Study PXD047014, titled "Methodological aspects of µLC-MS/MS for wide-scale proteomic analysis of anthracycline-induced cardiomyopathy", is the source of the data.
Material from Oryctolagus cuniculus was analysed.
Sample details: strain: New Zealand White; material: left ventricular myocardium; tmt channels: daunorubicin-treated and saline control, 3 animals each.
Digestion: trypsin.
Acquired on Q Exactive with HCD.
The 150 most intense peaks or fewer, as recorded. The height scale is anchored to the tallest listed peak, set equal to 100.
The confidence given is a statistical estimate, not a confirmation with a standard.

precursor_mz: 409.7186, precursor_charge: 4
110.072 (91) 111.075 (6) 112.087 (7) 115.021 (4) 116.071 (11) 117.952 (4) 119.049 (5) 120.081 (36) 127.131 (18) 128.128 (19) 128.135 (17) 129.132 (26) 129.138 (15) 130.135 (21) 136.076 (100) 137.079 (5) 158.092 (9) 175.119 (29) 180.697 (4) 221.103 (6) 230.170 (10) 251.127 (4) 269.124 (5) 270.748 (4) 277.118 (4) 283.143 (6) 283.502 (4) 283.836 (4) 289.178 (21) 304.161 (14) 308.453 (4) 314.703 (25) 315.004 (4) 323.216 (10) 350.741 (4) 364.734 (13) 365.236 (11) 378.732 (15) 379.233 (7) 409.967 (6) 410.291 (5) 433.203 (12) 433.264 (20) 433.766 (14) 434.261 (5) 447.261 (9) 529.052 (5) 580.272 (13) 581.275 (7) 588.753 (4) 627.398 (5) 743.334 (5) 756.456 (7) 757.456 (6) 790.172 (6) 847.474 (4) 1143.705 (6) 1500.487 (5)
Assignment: (tmt)-RIEQHYFEER (99%)
Modifications: a TMT 6/10/11-plex tag on the N-terminus
Chemical formula: C70[13C]4H111N20[15N]O21
Calculated mass: 1634.8368 Da
Precursor mass error: +5.2 ppm
Intensity explained: 71%
Bonds covered: 7 of 9
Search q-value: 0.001
Protein: Metaxin-2 (MTX2, G1SVU0)
Protein positions: 248-257
Organism: Oryctolagus cuniculus
Neutral mass: 1634.845 Da
Marked peaks:
| m/z | ion |
|---|---|
| 110.072 | H immonium |
| 111.075 | H immonium isotope |
| 112.087 | R-NH3 immonium |
| 120.081 | F immonium |
| 127.131 | reporter |
| 128.128 | reporter |
| 128.135 | reporter |
| 129.132 | reporter |
| 129.138 | reporter |
| 130.135 | reporter |
| 136.076 | Y immonium |
| 137.079 | Y immonium isotope |
| 158.092 | y1-NH3+ |
| 175.119 | y1+ |
| 230.170 | intact tag |
| 277.118 | int. FE |
| 304.161 | y2+ |
| 314.703 | b3++ |
| 378.732 | b4++ |
| 379.233 | b4++ isotope |
| 433.203 | y3+ |
| 447.261 | b5++ |
| 580.272 | y4+ |
| 581.275 | y4+ isotope |
| 743.334 | y5+ |
| 756.456 | b4+ |
| 757.456 | b4+ isotope |